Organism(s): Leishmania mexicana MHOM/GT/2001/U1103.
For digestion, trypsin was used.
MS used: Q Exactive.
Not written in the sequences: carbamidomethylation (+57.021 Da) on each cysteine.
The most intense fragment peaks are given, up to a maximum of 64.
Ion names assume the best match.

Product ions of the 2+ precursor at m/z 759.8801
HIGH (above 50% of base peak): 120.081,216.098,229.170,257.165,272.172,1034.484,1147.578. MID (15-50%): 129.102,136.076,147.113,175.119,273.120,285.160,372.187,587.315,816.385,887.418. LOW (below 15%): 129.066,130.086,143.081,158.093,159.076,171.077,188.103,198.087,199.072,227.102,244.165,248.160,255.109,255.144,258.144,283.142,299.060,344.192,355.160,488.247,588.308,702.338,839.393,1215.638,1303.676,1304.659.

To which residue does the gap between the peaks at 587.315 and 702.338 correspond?
The spacing comes out at 115.023. That corresponds to aspartate (D), residue mass 115.027.

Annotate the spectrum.
* 175.119 = y(1)
* 272.172 = y(2)
* 488.247 = y(4)
* 587.315 = y(5)
* 702.338 = y(6)
* 816.385 = y(7)
* 887.418 = y(8)
* 1034.484 = y(9)
* 1147.578 = y(10)
* 1303.676 = y(12)
* 216.098 = b(2)
* 273.120 = b(3)
* 372.187 = b(4)
* 158.093 = y(1)-NH3
* 255.144 = y(2)-NH3
* 198.087 = b(2)-H2O
* 199.072 = b(2)-NH3
* 255.109 = b(3)-H2O
* 355.160 = b(4)-NH3
* 188.103 = a(2)
* 344.192 = a(4)
* 159.076 = int(TG)
* 227.102 = int(EP)
* 258.144 = int(TGV)
* 120.081 = immonium F

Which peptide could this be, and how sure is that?
  NTGVLFANDVSEPR - almost certain